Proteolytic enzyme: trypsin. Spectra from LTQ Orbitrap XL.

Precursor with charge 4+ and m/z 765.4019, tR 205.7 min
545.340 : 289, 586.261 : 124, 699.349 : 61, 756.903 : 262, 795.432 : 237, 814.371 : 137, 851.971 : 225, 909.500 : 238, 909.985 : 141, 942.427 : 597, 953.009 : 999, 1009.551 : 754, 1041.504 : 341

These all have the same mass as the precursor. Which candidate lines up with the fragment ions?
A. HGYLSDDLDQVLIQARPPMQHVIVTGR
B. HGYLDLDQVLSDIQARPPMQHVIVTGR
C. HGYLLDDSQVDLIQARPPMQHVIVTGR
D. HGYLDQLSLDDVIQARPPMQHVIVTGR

B (HGYLDLDQVLSDIQARPPMQHVIVTGR). Matched ions (b and y): 3 for A, 11 for B, 5 for C and 4 for D.

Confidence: probable
Close rivals: HGYLDLDQVLSDLQARPPMQHVIVTGR, outside chance
Peak annotations (top candidate): 545.34 y5 | 586.26 b5 | 699.35 b6 | 795.43 y14++ | 814.37 b7 | 851.97 y15++ | 909.50 y16++ | 942.43 b8 | 953.01 y17++ | 1009.55 y18++ | 1041.50 b9